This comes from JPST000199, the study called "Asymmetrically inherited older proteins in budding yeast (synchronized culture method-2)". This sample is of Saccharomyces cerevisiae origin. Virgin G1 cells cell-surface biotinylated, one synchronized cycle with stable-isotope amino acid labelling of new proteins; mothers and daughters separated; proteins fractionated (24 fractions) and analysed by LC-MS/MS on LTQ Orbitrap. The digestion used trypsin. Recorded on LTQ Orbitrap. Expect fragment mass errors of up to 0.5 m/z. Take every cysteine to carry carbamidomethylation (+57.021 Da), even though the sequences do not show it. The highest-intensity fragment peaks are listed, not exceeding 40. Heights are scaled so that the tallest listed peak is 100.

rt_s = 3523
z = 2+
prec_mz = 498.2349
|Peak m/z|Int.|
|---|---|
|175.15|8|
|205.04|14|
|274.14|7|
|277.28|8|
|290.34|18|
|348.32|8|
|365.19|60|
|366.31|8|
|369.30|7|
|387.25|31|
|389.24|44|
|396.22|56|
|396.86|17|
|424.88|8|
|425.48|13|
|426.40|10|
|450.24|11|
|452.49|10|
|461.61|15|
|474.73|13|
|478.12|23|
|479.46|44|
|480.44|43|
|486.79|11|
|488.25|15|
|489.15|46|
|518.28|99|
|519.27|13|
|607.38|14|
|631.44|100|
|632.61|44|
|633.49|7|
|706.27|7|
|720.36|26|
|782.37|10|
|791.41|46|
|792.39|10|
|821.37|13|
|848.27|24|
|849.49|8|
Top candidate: FGCLEVDR (confident, 99%)
PTMs: only the fixed ones; Formula: C42H66N12O14S; Calculated monoisotopic mass: 994.4542 Da; Share of listed intensity explained: 69%; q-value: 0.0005; Protein: UDP-N-acetylglucosamine pyrophosphorylase (QRI1, P43123); Order not shown by the fragments: none
Fragment matches: {"175.15": "y1", "205.04": "b2", "290.34": "y2", "365.19": "b3", "366.31": "b3 13C", "389.24": "y3", "396.22": "y6²⁺", "424.88": "y7²⁺", "450.24": "a4", "478.12": "b4", "489.15": "p-H2O²⁺", "518.28": "y4", "519.27": "y4 13C", "607.38": "b5", "631.44": "y5", "632.61": "y5 13C", "706.27": "b6", "791.41": "y6", "792.39": "y6 13C", "821.37": "b7", "848.27": "y7"}